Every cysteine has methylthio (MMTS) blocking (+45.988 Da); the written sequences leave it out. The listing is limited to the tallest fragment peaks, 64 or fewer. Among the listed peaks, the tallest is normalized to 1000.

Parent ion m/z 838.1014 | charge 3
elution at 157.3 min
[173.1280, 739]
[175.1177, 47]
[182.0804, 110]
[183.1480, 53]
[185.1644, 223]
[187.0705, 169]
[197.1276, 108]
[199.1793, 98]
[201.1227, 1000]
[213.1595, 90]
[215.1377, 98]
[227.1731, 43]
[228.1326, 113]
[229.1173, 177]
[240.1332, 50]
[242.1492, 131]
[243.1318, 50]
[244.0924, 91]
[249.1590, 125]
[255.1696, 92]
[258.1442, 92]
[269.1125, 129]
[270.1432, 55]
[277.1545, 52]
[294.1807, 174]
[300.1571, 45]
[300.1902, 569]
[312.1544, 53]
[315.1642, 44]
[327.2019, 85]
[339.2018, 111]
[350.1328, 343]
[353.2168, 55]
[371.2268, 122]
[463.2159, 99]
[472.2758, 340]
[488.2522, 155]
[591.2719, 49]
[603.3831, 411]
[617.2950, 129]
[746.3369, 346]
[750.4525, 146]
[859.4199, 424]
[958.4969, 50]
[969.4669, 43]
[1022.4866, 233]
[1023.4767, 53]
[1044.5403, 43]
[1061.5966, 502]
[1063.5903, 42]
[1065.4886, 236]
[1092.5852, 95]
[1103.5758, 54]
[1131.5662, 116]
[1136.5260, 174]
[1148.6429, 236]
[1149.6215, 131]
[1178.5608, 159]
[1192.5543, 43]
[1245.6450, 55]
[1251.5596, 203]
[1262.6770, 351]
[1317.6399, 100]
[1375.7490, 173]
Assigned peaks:
201.1227: b2
173.1280: a2
300.1902: int(VSI)
350.1328: int(DSF)
472.2758: y4
371.2268: b4
228.1326: y4-17(2+)
463.2159: int(LDSF)
258.1442: y2-18
353.2168: b4-18
Peptide candidates:
#1 SILGVSILDSFM[Oxidation]YNQDLKPVEK (confidence 60%)

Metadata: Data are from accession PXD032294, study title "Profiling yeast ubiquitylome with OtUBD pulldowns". The sample was sourced from Saccharomyces cerevisiae. Conditions of this sample: material: whole cell lysate, affinity pulldown eluate; medium: YPD; time: mid-exponential phase. The protease used was trypsin. Note that the instrument was Q Exactive.